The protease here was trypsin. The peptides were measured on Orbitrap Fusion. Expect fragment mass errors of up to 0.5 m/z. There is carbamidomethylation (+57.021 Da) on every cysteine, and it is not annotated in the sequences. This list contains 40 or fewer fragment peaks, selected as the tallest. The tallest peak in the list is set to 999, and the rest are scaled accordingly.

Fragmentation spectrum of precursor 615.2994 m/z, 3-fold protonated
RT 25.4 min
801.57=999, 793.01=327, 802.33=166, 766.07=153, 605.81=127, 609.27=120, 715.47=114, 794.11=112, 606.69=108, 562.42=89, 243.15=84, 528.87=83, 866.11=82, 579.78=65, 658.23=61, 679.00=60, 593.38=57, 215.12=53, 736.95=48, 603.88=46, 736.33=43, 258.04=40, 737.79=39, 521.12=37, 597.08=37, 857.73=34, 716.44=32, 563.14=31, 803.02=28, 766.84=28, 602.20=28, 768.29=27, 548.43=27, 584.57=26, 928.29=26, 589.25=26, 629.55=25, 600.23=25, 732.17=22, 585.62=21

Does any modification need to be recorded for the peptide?
The answer is no.

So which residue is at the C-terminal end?
R, arginine.

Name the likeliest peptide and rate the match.
1) LEATDEEGHINYTPVR: 0.99

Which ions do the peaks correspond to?
- y14 2+, 801.57
- y13 2+, 766.07
- prec-H2O 3+, 609.27
- y12 2+, 715.47
- b2, 243.15
- y9 2+, 528.87
- y15 2+, 866.11
- y10 2+, 593.38
- a2, 215.12
- b10 2+, 548.43

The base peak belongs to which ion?
You are looking at y14 2+ at m/z 801.57, which corresponds to the last 14 residues (ATDEEGHINYTPVR), charge 2+.

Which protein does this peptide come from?
TIGR04076 family protein (PTZ04_08530, A0ABT5US23), residues 99 to 114 (other genes whose proteins hold it: 1).